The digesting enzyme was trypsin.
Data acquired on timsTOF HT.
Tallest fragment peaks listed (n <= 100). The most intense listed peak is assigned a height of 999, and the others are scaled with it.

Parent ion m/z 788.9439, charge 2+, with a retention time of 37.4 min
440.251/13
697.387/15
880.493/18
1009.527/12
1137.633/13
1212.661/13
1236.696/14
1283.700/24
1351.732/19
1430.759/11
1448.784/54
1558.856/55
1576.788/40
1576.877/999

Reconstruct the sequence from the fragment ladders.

Precursor neutral mass is 1575.873 Da (m/z 788.9439, charge state 2+).

Beginning at water plus a proton (19.018), read the y ions from the C-terminus:
y 880.493: +861.475 = residues not identified by this step
y 1009.527: +129.034 = E
y 1137.633: +128.106 = K
y 1236.696: +99.063 = V
y 1351.732: +115.036 = D
y 1448.784: +97.052 = P
Remainder from the last y ion to MH+: 128.10 = K

b ions in order from the N-terminus, measured from a proton (1.007):
b 440.251: +439.244 = residues not identified by this step
b 697.387: +257.136 = perhaps A + W, or E + K, or R + T (order unknown)
b 1212.661: +515.274 = residues not identified by this step
b 1283.700: +71.039 = A
b 1430.759: +147.059 = F
Beyond the last b ion, up to the whole peptide (MH+, less water): 128.11 = K

These singly charged ions give only part of the sequence: KPDVKE<515.274>AFK.

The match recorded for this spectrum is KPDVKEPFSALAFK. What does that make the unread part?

PFSAL weighs 515.274, for the gap of 515.274.
Whole peptide: calculated 1575.866 Da, measured 1575.873.

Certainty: almost certain
Identified fragments: parent at 1576.877 | y13 at 1448.784 | b12 at 1283.700 | y12 at 1351.732 | y8 at 880.493 | b6 at 697.387 | y11 at 1236.696 | b11 at 1212.661 | b4 at 440.251 | y10 at 1137.633 | y9 at 1009.527 | b13 at 1430.759